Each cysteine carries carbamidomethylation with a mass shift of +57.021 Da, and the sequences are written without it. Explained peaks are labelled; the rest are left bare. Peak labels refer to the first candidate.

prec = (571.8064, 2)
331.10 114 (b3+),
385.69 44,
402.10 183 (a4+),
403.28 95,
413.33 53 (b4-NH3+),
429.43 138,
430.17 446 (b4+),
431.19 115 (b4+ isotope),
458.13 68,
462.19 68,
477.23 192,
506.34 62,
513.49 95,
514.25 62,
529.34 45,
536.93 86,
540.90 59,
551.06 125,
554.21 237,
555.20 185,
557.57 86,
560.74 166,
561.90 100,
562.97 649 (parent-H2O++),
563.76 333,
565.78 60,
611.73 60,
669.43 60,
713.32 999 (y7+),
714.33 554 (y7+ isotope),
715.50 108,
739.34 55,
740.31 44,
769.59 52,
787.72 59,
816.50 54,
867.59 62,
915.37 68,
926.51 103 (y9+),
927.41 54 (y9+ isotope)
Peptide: TDNVPEAGIVK [0.90]
Modified residues: none
Chemical formula: C49H83N13O18
Monoisotopic mass: 1141.5979 Da
Error: +0.3 ppm
Protein: Ribulose bisphosphate carboxylase/oxygenase activase, chloroplastic (KP509_28G001900, A0A8T2RAE8)
Position in protein: 330-340
Measured neutral mass: 1141.598 Da

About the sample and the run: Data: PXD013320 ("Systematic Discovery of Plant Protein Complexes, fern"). Sample source (organism): Ceratopteris richardii. Proteolysis was carried out with trypsin. The peptides were measured on Orbitrap Fusion. Fragments were measured at unit resolution, so match them within 0.5 m/z.